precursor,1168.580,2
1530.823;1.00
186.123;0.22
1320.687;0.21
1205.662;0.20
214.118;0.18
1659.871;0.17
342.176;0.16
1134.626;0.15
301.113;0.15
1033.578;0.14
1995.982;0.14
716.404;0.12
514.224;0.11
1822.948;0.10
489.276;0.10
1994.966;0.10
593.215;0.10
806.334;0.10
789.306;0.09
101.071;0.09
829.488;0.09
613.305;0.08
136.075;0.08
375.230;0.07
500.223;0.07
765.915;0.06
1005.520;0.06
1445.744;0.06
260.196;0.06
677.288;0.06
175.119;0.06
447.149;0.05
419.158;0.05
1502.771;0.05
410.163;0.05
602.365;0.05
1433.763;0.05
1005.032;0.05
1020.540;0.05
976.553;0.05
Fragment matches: 175.119 y1+ +R | 375.230 y3+ +SL | 489.276 y4+ +N | 602.365 y5+ +I | 716.404 y6+ +N | 829.488 y7+ +I | 976.553 y8+ +F | 1033.578 y9+ +G | 1134.626 y10+ +T | 1205.662 y11+ +A | 1320.687 y12+ +D | 1433.763 y13+ +I | 1530.823 y14+ +P | 765.915 y14++ | 1659.871 y15+ +E | 1822.948 y16+ +Y | 1994.966 y18+ +GD | 214.118 b2+ +NV | 342.176 b3+ +Q | 514.224 b5+ +GD | 677.288 b6+ +Y | 806.334 b7+ +E | 789.306 b7-NH3+ | 186.123 a2+ | 301.113 internal QGD | 101.071 immonium Q | 136.075 immonium Y | 1995.982 y18+ isotope
Rank 1: NVQGDYEPIDATGFININSLR
Est. probability: 99%
Modified residues: none
Chemical formula: C102H158N28O35
Monoisotopic mass: 2335.1444 Da
Cleavages seen: 17 of 20
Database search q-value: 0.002
Source protein: Argininosuccinate synthase (Ass1, P16460)
Specificity: one end was not made by the enzyme
Residues whose order the peaks leave open: N1-V2, G4-D5, S19-L20

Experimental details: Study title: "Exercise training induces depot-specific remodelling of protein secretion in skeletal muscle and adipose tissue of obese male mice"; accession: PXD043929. The sample is from Mus musculus. The proteins underwent trypsin digestion.